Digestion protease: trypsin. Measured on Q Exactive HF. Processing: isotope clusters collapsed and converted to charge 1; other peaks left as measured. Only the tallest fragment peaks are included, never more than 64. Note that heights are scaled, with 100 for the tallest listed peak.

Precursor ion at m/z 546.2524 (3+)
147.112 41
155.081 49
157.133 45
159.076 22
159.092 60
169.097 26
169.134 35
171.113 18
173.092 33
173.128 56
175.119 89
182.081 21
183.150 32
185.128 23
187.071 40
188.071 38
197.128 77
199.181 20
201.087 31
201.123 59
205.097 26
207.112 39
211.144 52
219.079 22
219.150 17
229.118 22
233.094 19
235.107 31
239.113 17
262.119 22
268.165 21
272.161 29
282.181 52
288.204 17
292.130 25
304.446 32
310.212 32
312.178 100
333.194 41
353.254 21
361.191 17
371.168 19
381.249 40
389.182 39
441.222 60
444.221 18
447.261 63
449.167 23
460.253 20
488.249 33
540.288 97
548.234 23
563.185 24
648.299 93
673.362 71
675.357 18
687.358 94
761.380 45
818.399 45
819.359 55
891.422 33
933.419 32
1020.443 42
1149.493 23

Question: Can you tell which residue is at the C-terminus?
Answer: Arginine, R.

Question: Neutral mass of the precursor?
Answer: 1635.735 Da. Working: subtract the proton mass 1.00728 from the m/z, then multiply by 3.

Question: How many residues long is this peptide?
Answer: 14 residues.

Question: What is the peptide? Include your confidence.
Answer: PGSFVESDMFVEHR [0.99]

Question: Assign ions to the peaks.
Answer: 155.081: b2; 175.119: y1; 292.130: internal GSF; 312.178: y2; 371.168: b4-H2O; 389.182: b4; 441.222: y3; 460.253: a5; 488.249: b5; 540.288: y4; 687.358: y5; 818.399: y6; 819.359: b8; 933.419: y7; 1020.443: y8; 1149.493: y9

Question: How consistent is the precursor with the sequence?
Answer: +0.1 ppm, based on a calculated m/z of 546.2523.

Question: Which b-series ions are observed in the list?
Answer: b2, b4, b5 and b8.

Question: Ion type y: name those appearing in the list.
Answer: y1, y2, y3, y4, y5, y6, y7, y8 and y9.